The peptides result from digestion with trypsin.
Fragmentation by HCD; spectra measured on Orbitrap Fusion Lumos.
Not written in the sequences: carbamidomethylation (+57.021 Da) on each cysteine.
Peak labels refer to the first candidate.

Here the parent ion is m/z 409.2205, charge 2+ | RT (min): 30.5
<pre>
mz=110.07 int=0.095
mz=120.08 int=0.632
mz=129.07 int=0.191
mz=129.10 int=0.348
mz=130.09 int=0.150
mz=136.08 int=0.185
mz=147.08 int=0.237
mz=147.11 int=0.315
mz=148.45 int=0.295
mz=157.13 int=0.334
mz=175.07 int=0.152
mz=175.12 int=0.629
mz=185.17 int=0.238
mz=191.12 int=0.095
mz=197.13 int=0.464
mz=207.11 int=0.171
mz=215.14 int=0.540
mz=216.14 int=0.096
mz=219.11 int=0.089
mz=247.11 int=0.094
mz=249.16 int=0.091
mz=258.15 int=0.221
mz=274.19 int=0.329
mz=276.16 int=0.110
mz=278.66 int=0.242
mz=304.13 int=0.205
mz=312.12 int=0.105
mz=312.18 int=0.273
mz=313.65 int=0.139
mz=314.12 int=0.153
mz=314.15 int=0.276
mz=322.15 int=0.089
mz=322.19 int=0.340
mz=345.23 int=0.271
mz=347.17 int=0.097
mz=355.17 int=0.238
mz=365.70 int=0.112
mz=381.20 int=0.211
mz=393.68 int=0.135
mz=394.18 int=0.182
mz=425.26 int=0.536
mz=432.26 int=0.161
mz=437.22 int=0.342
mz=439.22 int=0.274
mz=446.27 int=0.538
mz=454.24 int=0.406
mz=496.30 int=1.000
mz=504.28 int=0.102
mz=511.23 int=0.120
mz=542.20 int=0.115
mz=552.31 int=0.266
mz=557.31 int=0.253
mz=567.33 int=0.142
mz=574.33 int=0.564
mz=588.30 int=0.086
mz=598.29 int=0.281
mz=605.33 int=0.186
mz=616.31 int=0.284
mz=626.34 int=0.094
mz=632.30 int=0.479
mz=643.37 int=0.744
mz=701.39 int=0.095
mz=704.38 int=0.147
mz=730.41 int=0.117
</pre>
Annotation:
175.12,y1 +R
312.18,y2 +H
425.26,y3 +L
496.30,y4 +A
643.37,y5 +F
322.19,y5^2
730.41,y6 +S
365.70,y6^2
175.07,b2 +SS
322.15,b3 +F
626.34,y5-17
304.13,b3-18
147.08,a2
110.07,H immonium
120.08,F immonium
Plausible peptides:
- SSFALHR (0.99)
Molecular formula: C36H56N12O10 | Precursor mass error: +2.7 ppm | Intensity explained: 32% | Bond coverage: 6 of 6 | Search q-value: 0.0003 | Neutral mass: 816.426 Da | Order taken from the database: none